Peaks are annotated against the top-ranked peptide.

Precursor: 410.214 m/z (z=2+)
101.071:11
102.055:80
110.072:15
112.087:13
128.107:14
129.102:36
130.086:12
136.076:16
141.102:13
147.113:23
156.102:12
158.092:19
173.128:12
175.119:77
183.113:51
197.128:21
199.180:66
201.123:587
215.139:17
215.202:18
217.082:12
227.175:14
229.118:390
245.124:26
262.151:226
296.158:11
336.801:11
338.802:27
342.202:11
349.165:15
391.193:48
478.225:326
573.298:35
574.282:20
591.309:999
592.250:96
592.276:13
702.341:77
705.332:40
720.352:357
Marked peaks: 102.055 = imm(E), 112.087 = imm(R-NH3), 158.092 = y_1-NH3, 175.119 = y_1, 201.123 = a_2, 217.082 = internal-SE, 229.118 = b_2, 245.124 = y_2-NH3, 262.151 = y_2, 296.158 = y_5++, 342.202 = b_3, 391.193 = y_3, 478.225 = y_4, 573.298 = y_5-H2O, 574.282 = y_5-NH3, 591.309 = y_5, 702.341 = y_6-H2O, 720.352 = y_6
Putative IDs:
  VELSESR (prob. 99%)
PTMs: none
Explained intensity: 86%
Backbone bonds with an ion: 6 of 6
Species: Homo sapiens
Residues whose order the peaks leave open: none

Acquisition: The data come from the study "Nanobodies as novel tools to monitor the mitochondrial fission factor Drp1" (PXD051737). The sample material stems from Homo sapiens. Recorded for this sample: strain: U2OS; material: cell lysate pull-down (bound fraction); extract: nanotrap immunoprecipitation. Proteolysis: trypsin. Which instrument? Q Exactive HF. Multiply charged fragments may be listed at their singly charged m/z, since the data were charge-deconvoluted.